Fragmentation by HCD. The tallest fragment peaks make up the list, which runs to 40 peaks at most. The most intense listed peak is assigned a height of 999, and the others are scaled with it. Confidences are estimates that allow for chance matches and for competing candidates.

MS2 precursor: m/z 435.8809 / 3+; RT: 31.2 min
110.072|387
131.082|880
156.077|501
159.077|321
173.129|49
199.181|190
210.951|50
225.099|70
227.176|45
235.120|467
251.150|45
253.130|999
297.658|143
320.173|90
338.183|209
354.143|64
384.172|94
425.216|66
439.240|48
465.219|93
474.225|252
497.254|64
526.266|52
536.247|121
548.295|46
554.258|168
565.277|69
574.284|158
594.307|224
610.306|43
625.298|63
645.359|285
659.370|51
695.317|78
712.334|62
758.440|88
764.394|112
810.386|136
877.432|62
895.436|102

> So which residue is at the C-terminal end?
The residue is histidine (H).

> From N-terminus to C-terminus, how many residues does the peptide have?
12 residues.

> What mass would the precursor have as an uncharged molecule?
1304.621 Da, calculated as (m/z − 1.00728) × 3.

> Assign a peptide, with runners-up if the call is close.
SASLHSEPLMPH [confident, 99%]

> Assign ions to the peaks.
y1 at 156.077; y2 at 253.130; y3 at 384.172; y4 at 497.254; y5 at 594.307; y5^2+ at 297.658; y7 at 810.386; y8^2+ at 474.225; y10^2+ at 574.284; b2 at 159.077; b7 at 712.334; y2-18 at 235.120; y8-18^2+ at 465.219; b6-18 at 565.277; a2 at 131.082; internal HS at 225.099; internal LH at 251.150; internal SLH-18 at 320.173; internal SLH at 338.183; internal HSE at 354.143; internal SLHS at 425.216; internal PLMP at 439.240; immonium H at 110.072